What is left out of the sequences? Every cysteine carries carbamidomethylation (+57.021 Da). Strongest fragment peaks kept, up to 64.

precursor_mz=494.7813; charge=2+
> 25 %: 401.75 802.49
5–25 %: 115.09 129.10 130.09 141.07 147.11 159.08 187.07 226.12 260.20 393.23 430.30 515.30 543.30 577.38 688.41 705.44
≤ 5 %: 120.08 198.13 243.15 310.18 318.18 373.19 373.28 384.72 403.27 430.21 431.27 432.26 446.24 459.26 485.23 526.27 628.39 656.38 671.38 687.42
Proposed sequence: ADPQFGLIK
Conf.: very high, 99%
PTMs: none
Molecular formula: C46H73N11O13
Calculated monoisotopic mass: 987.5389 Da
Precursor mass error: +9.2 ppm
Intensity explained: 86%
Bonds covered: 8 of 8
Source protein: Serine/threonine-protein phosphatase CPPED1 (CPPED1, Q9BRF8)
Protein positions: 39-47
Observed mass: 987.548 Da
Residues the ladder does not order: none
Assignments: imm. F at 120.08, y(1)-H2O+ at 129.10, y(1)-NH3+ at 130.09, y(1)+ at 147.11, a(2)+ at 159.08, b(2)+ at 187.07, internal PQ-CO at 198.13, internal PQ at 226.12, y(2)+ at 260.20, internal FGL at 318.18, internal PQF at 373.19, y(3)+ at 373.28, y(7)-NH3++ at 393.23, y(7)++ at 401.75, internal PQFG at 430.21, y(4)+ at 430.30, internal FGLI at 431.27, internal QFGL at 446.24, y(8)++ at 459.26, internal PQFGL at 543.30, y(5)+ at 577.38, internal PQFGLI at 656.38, y(6)-NH3+ at 688.41, y(6)+ at 705.44, y(7)+ at 802.49

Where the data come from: The sample was obtained from Homo sapiens. These are HCD spectra.